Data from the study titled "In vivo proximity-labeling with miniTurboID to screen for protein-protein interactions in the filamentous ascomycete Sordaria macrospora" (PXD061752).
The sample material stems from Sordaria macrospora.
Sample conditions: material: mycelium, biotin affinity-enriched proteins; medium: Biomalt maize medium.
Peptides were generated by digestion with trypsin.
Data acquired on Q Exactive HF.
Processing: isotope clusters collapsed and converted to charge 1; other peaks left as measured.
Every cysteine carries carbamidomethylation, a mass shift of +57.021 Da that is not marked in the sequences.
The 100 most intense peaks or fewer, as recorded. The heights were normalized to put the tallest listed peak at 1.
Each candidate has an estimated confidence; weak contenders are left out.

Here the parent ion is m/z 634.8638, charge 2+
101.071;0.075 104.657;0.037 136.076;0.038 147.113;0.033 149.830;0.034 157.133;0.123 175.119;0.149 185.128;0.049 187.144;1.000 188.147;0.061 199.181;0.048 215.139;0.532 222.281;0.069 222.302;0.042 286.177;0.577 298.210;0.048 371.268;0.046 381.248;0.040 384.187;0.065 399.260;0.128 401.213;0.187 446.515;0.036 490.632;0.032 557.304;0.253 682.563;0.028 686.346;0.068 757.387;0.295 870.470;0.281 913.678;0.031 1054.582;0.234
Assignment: TIAIIAEGVPER (confidence 99%)
Mods: none
Calculated monoisotopic mass: 1267.7136 Da
Precursor error: -0.4 ppm
Protein: ATP citrate synthase (acl1, A0A8S8ZNB4)
Position in protein: 153-164
Organism: Sordaria macrospora
Neutral mass: 1267.713 Da
Order not shown by the fragments: T1-I2, G8-V9, P10-E11
Matched peaks: internal IA-CO (157.133); y1+ (175.119); internal IA (185.128); a2+ (187.144); a2+ iso1 (188.147); b2+ (215.139); b3+ (286.177); internal IAI (298.210); a4+ (371.268); b4-H2O+ (381.248); y3-NH3+ (384.187); b4+ (399.260); y3+ (401.213); y5+ (557.304); y6+ (686.346); y7+ (757.387); y8+ (870.470); y10+ (1054.582)